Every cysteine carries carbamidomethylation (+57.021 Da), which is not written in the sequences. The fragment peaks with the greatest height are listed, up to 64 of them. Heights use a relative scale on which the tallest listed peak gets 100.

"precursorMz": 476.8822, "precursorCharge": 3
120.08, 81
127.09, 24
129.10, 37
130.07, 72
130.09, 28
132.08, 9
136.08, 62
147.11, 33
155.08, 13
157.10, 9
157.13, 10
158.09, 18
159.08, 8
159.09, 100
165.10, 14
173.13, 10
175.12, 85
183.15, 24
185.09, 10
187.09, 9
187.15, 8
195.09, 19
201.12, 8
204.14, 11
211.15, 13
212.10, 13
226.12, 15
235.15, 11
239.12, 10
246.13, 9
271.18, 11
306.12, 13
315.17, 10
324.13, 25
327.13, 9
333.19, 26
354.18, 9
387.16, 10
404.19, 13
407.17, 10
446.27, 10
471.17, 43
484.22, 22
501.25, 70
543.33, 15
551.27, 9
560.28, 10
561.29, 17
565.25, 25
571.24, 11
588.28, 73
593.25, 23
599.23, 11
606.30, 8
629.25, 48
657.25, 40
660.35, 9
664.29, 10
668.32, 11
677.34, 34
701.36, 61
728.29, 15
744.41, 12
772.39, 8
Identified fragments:
- y1, 175.12
- y3, 404.19
- y4, 501.25
- y5, 588.28
- y6, 701.36
- y7, 772.39
- b2, 195.09
- b3, 324.13
- b4, 471.17
- b5, 657.25
- b6, 728.29
- y1-NH3, 158.09
- y3-NH3, 387.16
- y4-NH3, 484.22
- b3-H2O, 306.12
- b4-CH4SO, 407.17
- b5-CH4SO, 593.25
- b6-CH4SO, 664.29
- a5, 629.25
- SP-CO internal, 157.10
- IS-CO internal, 173.13
- SP internal, 185.09
- IS internal, 201.12
- PN internal, 212.10
- PND internal, 327.13
- W immonium, 159.09
Best match: HGEM(+15.99)WAISPNDR - confident, 99%
Modified residues: oxidation on M4
Backbone bonds with an ion: 9 of 11
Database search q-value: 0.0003
Protein: Erbin (ERBIN, Q96RT1)
Position in protein: 1053-1064
Organism: Homo sapiens
Observed mass: 1427.625 Da
Stretches of unproven order: H1-G2, N10-D11

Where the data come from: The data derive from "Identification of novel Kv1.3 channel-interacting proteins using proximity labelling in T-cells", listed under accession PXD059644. The analysed material came from Homo sapiens. Proximity-labelling proteomics to find proteins interacting with the Kv1.3 potassium channel in Jurkat T cells. TurboID was fused to the N or C terminus of Kv1.3, or to a C-terminal fusion lacking the PDZ-binding motif, and stably expressed. Biotinylated proteins (streptavidin pull-down) and whole-cell proteomes were compared with untransduced control cells (n=3 per group). Recorded for this sample: strain: Jurkat clone E6-1; material: cells; medium: RPMI-1640 with 10% FBS. Digested with trypsin. The instrument used was Q Exactive. Charge deconvolution was applied to those fragments whose charge was readable.